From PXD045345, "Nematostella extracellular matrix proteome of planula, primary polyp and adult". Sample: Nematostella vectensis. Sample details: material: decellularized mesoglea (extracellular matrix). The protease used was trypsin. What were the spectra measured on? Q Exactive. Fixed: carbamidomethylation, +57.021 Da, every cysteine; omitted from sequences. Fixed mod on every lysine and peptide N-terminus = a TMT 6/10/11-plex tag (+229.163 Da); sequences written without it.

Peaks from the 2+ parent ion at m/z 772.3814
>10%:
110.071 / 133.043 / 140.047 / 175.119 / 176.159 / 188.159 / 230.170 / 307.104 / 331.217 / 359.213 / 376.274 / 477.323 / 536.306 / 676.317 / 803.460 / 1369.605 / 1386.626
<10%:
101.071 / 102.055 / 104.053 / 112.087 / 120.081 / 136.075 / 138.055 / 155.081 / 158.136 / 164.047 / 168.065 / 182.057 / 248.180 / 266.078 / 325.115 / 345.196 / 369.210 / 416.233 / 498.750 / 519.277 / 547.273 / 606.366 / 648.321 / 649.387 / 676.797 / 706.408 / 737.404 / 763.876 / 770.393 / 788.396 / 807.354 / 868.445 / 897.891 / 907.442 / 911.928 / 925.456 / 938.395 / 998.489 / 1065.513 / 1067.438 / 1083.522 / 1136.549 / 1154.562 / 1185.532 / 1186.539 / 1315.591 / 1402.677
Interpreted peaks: [(230.170, "cleaved tag"), (376.274, "y1"), (477.323, "y2"), (359.213, "b1"), (676.317, "b4"), (331.217, "a1"), (416.233, "b2"), (648.321, "a4"), (102.055, "Imm-E"), (547.273, "b3"), (868.445, "y5"), (519.277, "a3"), (807.354, "b5"), (1067.438, "b7"), (938.395, "b6"), (104.053, "Imm-M"), (369.210, "y4²⁺"), (606.366, "y3"), (737.404, "y4")]
First choice: EGMEMMETK - 0.99
Modifications: only the fixed ones
Precursor error: -1.0 ppm
Explained intensity: 37%
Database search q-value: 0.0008
Source protein: Exocyst complex component Sec10-like alpha-helical bundle domain-containing protein (NEMVEDRAFT_v1g225654, A8DVC6)
Order not fixed by the main ion series: none